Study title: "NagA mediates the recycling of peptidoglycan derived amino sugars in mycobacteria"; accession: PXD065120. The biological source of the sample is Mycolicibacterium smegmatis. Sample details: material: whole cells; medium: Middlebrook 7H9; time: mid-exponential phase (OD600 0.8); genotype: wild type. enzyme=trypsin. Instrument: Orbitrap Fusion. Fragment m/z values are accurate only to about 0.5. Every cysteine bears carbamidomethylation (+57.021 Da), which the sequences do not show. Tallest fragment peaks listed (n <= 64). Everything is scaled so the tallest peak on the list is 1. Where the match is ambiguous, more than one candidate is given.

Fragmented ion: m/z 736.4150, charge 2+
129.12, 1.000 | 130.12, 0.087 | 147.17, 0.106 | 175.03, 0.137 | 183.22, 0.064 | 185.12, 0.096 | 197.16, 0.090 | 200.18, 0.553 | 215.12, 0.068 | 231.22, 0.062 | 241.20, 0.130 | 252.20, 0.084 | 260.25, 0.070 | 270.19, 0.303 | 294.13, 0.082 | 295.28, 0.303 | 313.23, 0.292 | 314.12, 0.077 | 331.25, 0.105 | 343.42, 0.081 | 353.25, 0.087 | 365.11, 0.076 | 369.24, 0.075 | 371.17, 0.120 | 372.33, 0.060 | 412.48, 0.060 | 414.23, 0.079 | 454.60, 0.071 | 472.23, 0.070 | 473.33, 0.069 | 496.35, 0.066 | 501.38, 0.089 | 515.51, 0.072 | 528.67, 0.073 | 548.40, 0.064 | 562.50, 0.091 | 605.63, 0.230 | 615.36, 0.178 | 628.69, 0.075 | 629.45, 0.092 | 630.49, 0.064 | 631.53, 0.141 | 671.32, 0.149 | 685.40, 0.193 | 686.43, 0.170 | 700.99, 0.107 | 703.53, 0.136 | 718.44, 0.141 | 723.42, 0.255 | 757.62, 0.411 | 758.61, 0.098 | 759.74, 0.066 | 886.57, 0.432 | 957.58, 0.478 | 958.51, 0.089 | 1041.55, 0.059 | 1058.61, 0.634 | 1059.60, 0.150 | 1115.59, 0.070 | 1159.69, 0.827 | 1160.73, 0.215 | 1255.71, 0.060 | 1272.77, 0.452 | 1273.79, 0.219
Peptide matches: {"AKLTTAEAANGIGVR": "secure, 99%"}
Elemental formula: C62H110N20O21; Theoretical neutral mass: 1470.8154 Da; Mass error: +0.0 ppm; Share of listed intensity explained: 56%; Bonds covered: 12 of 14; From protein: Uncharacterized protein MSMEG_6518/MSMEI_6344 (MSMEG_6518, A0R6E3); Observed mass: 1470.815 Da
Fragment ions: {"y1": 175.03, "b2-NH3": 183.22, "b2": 200.18, "b3-H2O": 295.28, "b3": 313.23, "y3": 331.25, "b4": 414.23, "y5": 501.38, "b5": 515.51, "y6": 615.36, "y7": 686.43, "y14^2": 700.99, "y8": 757.62, "y8+i": 758.61, "y9": 886.57, "y10": 957.58, "y10+i": 958.51, "y11-NH3": 1041.55, "y11": 1058.61, "y11+i": 1059.60, "y12": 1159.69, "y12+i": 1160.73, "y13-NH3": 1255.71, "y13": 1272.77, "y13+i": 1273.79}